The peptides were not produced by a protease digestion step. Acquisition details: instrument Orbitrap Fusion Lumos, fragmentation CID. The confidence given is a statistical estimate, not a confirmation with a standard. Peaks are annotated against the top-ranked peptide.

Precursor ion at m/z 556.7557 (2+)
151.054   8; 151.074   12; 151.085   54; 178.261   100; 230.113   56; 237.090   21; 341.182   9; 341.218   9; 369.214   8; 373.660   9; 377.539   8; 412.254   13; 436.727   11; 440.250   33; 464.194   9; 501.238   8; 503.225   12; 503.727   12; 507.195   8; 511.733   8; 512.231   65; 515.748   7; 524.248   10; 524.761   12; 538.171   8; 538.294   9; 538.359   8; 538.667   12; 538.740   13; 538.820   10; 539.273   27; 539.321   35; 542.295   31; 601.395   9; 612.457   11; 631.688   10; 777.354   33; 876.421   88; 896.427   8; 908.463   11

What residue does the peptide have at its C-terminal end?
Alanine, symbol A.

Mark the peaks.
ion	m/z
y_2	237.090
b_4	501.238
b_8-H2O²⁺	503.225
b_8-H2O²⁺ 13C	503.727
b_8²⁺	512.231
b_6	777.354
b_7	876.421
y_7	896.427

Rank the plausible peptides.
#1 SEQREFVM[Oxidation]A (secure)

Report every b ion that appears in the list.
b4, b6, b7 and b8.

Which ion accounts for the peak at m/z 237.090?
The ion y_2 accounts for m/z 237.090: the last 2 residues (MA), charge 1+.

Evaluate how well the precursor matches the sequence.
The m/z should be 556.7557 in theory, so the error is 0.0 ppm.